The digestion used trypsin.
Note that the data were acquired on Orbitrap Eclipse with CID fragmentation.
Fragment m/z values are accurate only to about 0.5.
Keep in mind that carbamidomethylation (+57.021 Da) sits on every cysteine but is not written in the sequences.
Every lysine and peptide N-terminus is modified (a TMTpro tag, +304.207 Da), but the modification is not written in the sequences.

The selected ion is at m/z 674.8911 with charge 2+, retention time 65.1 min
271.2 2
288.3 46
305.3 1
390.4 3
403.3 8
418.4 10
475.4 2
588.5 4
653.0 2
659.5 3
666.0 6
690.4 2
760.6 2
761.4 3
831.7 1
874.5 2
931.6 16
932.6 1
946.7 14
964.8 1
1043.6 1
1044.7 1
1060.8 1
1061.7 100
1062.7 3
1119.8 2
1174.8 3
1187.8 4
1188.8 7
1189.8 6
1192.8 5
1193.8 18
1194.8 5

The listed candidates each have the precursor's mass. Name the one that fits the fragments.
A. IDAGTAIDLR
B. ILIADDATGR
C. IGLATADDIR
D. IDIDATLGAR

C (IGLATADDIR). Number of matched b and y ions: 7 for A, 3 for B, 15 for C and 5 for D.

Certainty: confident
Interpreted peaks: y2+ 288.3; a1+ 390.4; y3+ 403.3; b1+ 418.4; b2+ 475.4; b3+ 588.5; b4+ 659.5; parent-H2O++ 666.0; b5+ 760.6; y7+ 761.4; b6+ 831.7; y9+ 931.6; y9+ iso1 932.6; b7+ 946.7; b8-H2O+ 1043.6; b8+ 1061.7; b8+ iso1 1062.7; b9+ 1174.8